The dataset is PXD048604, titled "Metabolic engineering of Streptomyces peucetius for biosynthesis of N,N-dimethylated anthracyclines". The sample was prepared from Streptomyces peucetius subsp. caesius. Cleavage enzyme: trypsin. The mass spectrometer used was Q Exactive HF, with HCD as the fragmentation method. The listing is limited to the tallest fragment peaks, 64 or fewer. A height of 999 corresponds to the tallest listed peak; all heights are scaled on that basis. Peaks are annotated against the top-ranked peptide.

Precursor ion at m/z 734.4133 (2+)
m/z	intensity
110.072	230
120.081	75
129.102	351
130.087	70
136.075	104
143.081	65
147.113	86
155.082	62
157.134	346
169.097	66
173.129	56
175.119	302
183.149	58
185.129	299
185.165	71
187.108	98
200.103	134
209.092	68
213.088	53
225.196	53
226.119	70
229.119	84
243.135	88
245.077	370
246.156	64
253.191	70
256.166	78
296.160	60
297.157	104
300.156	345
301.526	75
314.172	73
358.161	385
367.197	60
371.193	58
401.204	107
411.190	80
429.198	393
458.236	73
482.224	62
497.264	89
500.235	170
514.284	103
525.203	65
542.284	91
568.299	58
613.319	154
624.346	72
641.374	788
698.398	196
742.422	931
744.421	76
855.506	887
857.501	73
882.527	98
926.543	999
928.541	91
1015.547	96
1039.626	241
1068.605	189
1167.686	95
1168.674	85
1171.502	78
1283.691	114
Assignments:
157.134 → a2
169.097 → internal-PA
175.119 → y1
185.129 → b2
200.103 → internal-AQ
229.119 → internal-LD
243.135 → internal-EL
245.077 → internal-DE
246.156 → y2
296.160 → internal-ELA-18
297.157 → internal-PAQ
300.156 → b3
314.172 → internal-ELA
358.161 → internal-LDE
401.204 → a4
411.190 → b4-18
429.198 → b4
514.284 → a5
542.284 → b5
613.319 → b6
624.346 → y6-17
641.374 → y6
742.422 → y7
855.506 → y8
926.543 → y9
1039.626 → y10
1168.674 → y11
1283.691 → y12
Interpretation: ALDELAITPAQVAR
How sure: 99%
Modifications: none
Elemental formula: C64H110N18O21
Theoretical neutral mass: 1466.8093 Da
Bond coverage: 9 of 13
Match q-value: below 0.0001
Organism: Streptomyces peucetius